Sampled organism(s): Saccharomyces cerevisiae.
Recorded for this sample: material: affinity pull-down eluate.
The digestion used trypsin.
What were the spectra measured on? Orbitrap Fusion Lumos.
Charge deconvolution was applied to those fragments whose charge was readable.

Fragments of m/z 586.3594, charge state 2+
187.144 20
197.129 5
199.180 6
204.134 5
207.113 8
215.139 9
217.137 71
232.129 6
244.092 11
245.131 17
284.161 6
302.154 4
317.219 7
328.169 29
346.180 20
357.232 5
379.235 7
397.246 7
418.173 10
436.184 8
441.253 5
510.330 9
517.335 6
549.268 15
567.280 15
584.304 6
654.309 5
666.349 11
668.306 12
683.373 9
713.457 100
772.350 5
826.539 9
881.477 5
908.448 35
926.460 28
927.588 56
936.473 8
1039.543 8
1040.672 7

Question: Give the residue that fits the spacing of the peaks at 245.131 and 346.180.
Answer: gap=101.049; residue=threonine (T); residue mass=101.048

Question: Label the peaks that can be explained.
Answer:
204.134  y2
317.219  y3
517.335  y5
713.457  y7
357.232  y7++
826.539  y8
927.588  y9
1040.672  y10
245.131  b2
346.180  b3
328.169  b3-H2O
441.253  b4-H2O
217.137  a2
187.144  int IT-CO
197.129  int PV
215.139  int IT
284.161  int PVS
397.246  int IPVS
510.330  int PVSIL

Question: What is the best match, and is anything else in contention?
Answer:
1) MITIPVSILGK	confident, 99%

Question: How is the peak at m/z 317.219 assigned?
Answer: The signal at m/z 317.219 is annotated y3: the last 3 residues (LGK), charge 1+.

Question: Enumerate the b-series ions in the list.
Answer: b2 and b3.

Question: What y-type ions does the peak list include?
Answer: y2, y3, y5, y7, y8, y9 and y10.

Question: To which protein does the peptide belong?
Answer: Large ribosomal subunit protein uL24m (MRPL40, P36534), residues 119 to 129.